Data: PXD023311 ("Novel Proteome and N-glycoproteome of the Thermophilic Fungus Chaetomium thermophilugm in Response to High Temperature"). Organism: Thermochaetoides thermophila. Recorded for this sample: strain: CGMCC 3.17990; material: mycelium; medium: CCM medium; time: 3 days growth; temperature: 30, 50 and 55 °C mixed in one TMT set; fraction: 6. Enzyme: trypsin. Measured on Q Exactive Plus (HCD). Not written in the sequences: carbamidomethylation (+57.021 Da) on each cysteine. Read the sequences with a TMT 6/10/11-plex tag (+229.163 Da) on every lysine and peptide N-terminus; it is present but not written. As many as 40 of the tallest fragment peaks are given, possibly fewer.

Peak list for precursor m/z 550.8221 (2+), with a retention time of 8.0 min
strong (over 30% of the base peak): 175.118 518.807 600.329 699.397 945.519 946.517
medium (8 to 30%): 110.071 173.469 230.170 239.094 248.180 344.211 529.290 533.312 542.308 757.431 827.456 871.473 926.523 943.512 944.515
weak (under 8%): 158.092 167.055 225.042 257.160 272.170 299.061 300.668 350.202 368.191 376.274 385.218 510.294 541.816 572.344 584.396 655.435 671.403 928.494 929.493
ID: NGQAVQVR [confident, 99%]
Modified residues: only the fixed ones
Formula: C43[13C]4H82N15[15N]O14
Theoretical neutral mass: 1099.6301 Da
Precursor error: -0.4 ppm
Share of listed intensity explained: 41%
Backbone bonds with an ion: 6 of 7
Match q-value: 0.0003
Species: Chaetomium thermophilum
Residues whose order the peaks leave open: G2-Q3
Explained peaks: 158.092 [y1-NH3]; 175.118 [y1]; 230.170 [tag ion]; 257.160 [y2-NH3]; 344.211 [b1]; 385.218 [y3-NH3]; 529.290 [b3]; 541.816 [prec-H2O++]; 542.308 [prec-NH3++]; 600.329 [b4]; 671.403 [a5]; 699.397 [b5]; 757.431 [y7]; 827.456 [b6]; 926.523 [b7]